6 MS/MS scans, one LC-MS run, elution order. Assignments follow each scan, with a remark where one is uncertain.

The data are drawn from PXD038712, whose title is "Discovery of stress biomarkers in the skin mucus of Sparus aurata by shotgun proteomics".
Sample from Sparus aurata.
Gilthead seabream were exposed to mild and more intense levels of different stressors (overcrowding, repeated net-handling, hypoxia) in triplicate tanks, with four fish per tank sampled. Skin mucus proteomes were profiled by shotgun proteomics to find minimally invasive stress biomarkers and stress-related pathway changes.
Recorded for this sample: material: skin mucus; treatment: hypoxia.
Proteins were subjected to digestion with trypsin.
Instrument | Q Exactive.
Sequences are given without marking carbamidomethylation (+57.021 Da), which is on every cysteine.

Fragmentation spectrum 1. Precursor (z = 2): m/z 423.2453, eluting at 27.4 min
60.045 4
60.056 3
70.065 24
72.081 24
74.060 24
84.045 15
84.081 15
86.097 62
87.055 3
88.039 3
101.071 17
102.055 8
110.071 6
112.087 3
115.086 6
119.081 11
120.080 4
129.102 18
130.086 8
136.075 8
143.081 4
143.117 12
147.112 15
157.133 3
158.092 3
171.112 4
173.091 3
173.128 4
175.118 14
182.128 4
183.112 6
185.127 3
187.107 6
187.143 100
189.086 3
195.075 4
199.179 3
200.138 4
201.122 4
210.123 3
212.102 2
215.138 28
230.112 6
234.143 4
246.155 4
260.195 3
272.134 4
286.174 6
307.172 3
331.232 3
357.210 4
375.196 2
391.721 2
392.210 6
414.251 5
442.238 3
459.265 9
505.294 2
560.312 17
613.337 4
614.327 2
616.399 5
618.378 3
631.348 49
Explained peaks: a1 = 74.060, imm(L/I) = 86.097, imm(N) = 87.055, imm(R-NH3) = 112.087, int(GL-CO) = 143.117, int(LA-CO) = 157.133, y1-NH3 = 158.092, int(GL) = 171.112, int(AT) = 173.091, y1 = 175.118, int(LA) = 185.127, a2 = 187.143, int(ATG-H2O) = 212.102, b2 = 215.138, int(ATG) = 230.112, y2-NH3 = 272.134, b3 = 286.174, y6-H2O++ = 307.172, y4-NH3 = 442.238, y4 = 459.265, y5 = 560.312, y6-H2O = 613.337, y6-NH3 = 614.327, y6 = 631.348
Match: TLATGLNR, 99%

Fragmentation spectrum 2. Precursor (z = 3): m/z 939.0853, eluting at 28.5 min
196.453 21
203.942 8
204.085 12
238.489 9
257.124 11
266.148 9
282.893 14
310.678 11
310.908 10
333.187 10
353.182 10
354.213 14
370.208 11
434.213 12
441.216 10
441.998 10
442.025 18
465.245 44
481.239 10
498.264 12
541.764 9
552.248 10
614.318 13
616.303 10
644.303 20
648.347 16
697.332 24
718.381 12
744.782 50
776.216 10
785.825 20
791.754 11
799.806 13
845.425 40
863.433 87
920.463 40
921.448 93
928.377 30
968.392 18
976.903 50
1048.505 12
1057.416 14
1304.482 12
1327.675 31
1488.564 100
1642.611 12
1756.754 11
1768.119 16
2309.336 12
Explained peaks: int(PPA) = 266.148, b4-H2O = 434.213, int(PPAAQ) = 465.245, b6 = 648.347, y14++ = 744.782, y15-H2O++ = 799.806, b8-H2O = 845.425, b8 = 863.433, y9 = 928.377, y19-NH3++ = 968.392, y19++ = 976.903, y10 = 1057.416, y12 = 1304.482, b13 = 1327.675, y14 = 1488.564
Match: LHSNPVSQPPAAQPSSCESSCASSSSR, 60% or none of these, 40%

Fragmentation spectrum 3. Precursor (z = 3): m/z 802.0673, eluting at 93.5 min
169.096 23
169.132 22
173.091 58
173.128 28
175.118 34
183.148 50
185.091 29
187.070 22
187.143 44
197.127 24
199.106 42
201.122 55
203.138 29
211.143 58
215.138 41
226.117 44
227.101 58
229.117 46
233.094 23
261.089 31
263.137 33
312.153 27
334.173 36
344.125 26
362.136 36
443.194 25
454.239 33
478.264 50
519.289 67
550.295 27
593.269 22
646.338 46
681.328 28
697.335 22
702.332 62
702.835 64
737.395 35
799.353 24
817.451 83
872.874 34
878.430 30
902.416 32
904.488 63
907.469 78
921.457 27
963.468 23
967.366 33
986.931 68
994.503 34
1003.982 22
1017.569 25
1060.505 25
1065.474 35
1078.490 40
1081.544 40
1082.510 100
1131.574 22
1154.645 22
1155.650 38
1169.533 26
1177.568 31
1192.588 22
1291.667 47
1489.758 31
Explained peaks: b2 = 173.091, y1 = 175.118, y8++ = 454.239, y12++ = 646.338, y6 = 697.335, y8 = 907.469, y9 = 994.503, y12 = 1291.667, y14 = 1489.758
Match: TALPVDCSAPTPLSSPLNGVHDR, 90%

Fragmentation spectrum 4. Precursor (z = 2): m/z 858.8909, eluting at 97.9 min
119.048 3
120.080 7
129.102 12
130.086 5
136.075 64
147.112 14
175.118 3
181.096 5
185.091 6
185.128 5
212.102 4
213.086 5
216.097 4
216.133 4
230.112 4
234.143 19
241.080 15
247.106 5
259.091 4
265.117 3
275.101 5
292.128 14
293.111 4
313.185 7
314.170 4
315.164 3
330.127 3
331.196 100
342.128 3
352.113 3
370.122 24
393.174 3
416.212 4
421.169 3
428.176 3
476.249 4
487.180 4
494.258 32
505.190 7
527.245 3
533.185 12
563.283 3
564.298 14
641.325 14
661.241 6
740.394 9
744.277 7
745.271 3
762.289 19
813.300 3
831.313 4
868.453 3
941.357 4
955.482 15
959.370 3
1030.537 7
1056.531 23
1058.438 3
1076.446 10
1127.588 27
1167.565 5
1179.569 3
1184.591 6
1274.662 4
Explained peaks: imm(F) = 120.080, y1-H2O = 129.102, y1-NH3 = 130.086, imm(Y) = 136.075, y1 = 147.112, int(PS) = 185.091, int(QT-H2O) = 212.102, a2 = 213.086, int(SQ) = 216.097, y2-H2O = 216.133, int(QT) = 230.112, y2 = 234.143, b2 = 241.080, int(EE) = 259.091, int(EY-CO) = 265.117, int(EY-H2O) = 275.101, int(YQ) = 292.128, int(EY) = 293.111, y3-H2O = 313.185, y3-NH3 = 314.170, int(SQV) = 315.164, y3 = 331.196, a3 = 342.128, b3-H2O = 352.113, b3 = 370.122, int(YQT) = 393.174, int(TSQV) = 416.212, int(EYQ) = 421.169, y4-H2O = 476.249, y4 = 494.258, a4 = 505.190, b4 = 533.185, y5 = 641.325, b5 = 661.241, y6 = 740.394, b6-H2O = 744.277, b6 = 762.289, b7-H2O = 831.313, y7 = 868.453, y8 = 955.482, b8-H2O = 959.370, y9 = 1056.531, b9-H2O = 1058.438, b9 = 1076.446, y10-NH3 = 1167.565, y10 = 1184.591
Match: (pyro)-QEEYQTSQVFYPSK, 99%

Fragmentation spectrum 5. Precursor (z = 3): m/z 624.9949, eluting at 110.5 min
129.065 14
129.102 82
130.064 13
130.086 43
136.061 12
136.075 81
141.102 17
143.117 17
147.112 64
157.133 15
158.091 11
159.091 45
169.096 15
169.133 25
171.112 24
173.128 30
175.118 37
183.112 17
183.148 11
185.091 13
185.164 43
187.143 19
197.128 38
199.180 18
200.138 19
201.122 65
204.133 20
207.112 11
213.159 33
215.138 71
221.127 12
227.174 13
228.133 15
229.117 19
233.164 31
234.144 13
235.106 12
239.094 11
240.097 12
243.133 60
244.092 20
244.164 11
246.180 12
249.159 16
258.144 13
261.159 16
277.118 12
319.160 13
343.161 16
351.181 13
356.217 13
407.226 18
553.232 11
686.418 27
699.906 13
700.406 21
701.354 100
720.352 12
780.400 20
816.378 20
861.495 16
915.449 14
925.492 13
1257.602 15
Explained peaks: y1-H2O = 129.102, y1-NH3 = 130.086, y1 = 147.112, a2 = 215.138, int(IGG) = 228.133, b2 = 243.133, int(GGE) = 244.092, int(GGEV) = 343.161, y6++ = 351.181, b3 = 356.217, y6 = 701.354, y7 = 816.378, y8 = 915.449, y12 = 1257.602
Match: IELFIGGEVVDPADDRK, 90%

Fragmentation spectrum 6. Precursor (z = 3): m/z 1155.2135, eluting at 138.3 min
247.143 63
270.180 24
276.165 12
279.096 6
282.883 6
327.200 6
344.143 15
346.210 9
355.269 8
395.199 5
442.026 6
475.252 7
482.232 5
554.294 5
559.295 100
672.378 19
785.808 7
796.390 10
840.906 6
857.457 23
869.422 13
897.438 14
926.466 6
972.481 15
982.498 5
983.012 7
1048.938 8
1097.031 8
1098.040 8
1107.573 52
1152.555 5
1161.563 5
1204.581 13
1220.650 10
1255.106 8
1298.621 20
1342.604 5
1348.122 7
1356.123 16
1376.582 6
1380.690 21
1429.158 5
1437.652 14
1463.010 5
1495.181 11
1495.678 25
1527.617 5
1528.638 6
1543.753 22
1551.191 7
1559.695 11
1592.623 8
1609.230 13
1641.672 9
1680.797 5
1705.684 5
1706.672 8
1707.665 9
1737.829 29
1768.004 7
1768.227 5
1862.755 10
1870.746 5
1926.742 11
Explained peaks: b2 = 247.143, int(DY) = 279.096, int(VED) = 344.143, b3 = 346.210, y3 = 395.199, b4 = 475.252, y4 = 482.232, y10++ = 554.294, y7 = 796.390, y14++ = 840.906, y15++ = 869.422, y8 = 897.438, y17++ = 982.498, y19++ = 1097.031, y10 = 1107.573, y20-NH3++ = 1152.555, y21++ = 1204.581, y11 = 1220.650, y22++ = 1255.106, y23++ = 1298.621, y24++ = 1356.123, y12 = 1380.690, y25-NH3++ = 1429.158, y25++ = 1437.652, y26++ = 1495.181, y26++ M+1 = 1495.678, y13 = 1543.753, y27-NH3++ = 1551.191, y27++ = 1559.695, y28++ = 1609.230, y14 = 1680.797, y15 = 1737.829
Match: FVVEDYDSTSQNDLIGHYCLPLTSVQSGYR, 99%